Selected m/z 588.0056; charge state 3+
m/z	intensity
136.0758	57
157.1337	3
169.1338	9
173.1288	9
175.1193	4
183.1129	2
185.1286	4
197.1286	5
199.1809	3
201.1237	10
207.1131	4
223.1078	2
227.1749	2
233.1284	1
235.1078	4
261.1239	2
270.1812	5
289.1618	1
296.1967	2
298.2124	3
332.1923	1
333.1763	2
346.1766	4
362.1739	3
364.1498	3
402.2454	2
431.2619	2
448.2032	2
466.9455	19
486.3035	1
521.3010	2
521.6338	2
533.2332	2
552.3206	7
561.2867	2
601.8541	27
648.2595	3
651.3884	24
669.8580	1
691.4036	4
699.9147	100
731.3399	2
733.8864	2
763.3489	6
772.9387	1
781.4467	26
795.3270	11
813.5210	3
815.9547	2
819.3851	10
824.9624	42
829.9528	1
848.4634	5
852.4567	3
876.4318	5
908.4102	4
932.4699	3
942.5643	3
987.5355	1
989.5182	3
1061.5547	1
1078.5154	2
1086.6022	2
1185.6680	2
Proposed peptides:
  ISYPVVVRPSYVLGGR	99%
Mods: none; Error: +0.7 ppm; Intensity explained: 78%; Bond coverage: 10 of 15; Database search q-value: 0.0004; From protein: Carbamoyl phosphate synthase large chain (carB, Q55756); Position in protein: 715-730; Observed mass: 1760.995 Da; Order not shown by the fragments: V7-R8, P9-V12
Ions assigned: 175.1193: y1; 289.1618: y3; 402.2454: y4; 848.4634: y8; 552.3206: y10 2+; 601.8541: y11 2+; 651.3884: y12 2+; 699.9147: y13 2+; 466.9455: y13 3+; 781.4467: y14 2+; 521.3010: y14 3+; 824.9624: y15 2+; 201.1237: b2; 987.5355: y9-NH3; 1086.6022: y10-NH3; 1185.6680: y11-NH3; 691.4036: y13-NH3 2+; 772.9387: y14-NH3 2+; 815.9547: y15-H2O 2+; 183.1129: b2-H2O; 346.1766: b3-H2O; 173.1288: a2; 169.1338: internal PV-CO; 197.1286: internal PV; 233.1284: internal YP-CO; 261.1239: internal YP; 270.1812: internal VLG; 296.1967: internal PVV; 298.2124: internal VVV; 136.0758: immonium Y; 521.6338: y14 3+ 13C
Likely co-fragmented peptide: AYELITTPLR [z=2] - 235.1078: b2; 364.1498: b3; 486.3035: y4; 813.5210: y7; 942.5643: y8

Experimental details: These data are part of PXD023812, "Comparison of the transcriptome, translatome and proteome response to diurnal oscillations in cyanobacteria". Origin (species): Synechocystis sp. PCC 6803 substr. GT-I. Sample conditions: strain: PCC 6803 substrain GT-I; material: cells; medium: BG-11; setting: turbidostat photobioreactor, artificial day-night light regime, 7% CO2. Digestion enzyme: trypsin. How were the spectra acquired? On Q Exactive HF, using HCD.